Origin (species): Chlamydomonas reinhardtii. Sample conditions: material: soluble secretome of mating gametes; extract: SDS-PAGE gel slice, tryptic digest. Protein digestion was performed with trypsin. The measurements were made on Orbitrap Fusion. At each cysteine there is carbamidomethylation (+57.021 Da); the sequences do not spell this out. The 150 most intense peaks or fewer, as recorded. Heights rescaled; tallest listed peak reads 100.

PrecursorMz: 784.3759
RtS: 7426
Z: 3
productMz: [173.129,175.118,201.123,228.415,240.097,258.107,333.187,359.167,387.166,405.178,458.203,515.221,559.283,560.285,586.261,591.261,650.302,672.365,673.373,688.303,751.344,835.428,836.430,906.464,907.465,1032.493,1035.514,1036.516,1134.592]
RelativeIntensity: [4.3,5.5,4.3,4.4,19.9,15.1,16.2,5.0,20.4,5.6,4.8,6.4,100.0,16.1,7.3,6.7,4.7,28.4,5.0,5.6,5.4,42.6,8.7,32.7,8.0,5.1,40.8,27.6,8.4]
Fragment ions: y5 = 559.283 | y7 = 835.428 | y9 = 1035.514 | y8 = 906.464 | y6 = 672.365 | y9 isotope = 1036.516 | b3-H2O = 387.166 | b2-H2O = 240.097 | y3 = 333.187 | y5 isotope = 560.285 | b2 = 258.107 | y7 isotope = 836.430 | y10 = 1134.592 | y8 isotope = 907.465 | b6-H2O = 586.261 | b5-H2O = 515.221 | b3 = 405.178 | y1 = 175.118 | b7 = 751.344 | y6 isotope = 673.373 | b4-H2O = 458.203 | TV internal = 201.123 | TV-CO internal = 173.129
First choice: EQFAGAFYTTTVEAYIPETGR (99%)
Elemental formula: C107H155N25O35
Theoretical neutral mass: 2350.1117 Da
Bond coverage: 11 of 20
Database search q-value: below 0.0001
Protein's organism: Chlamydomonas reinhardtii
Observed mass: 2350.106 Da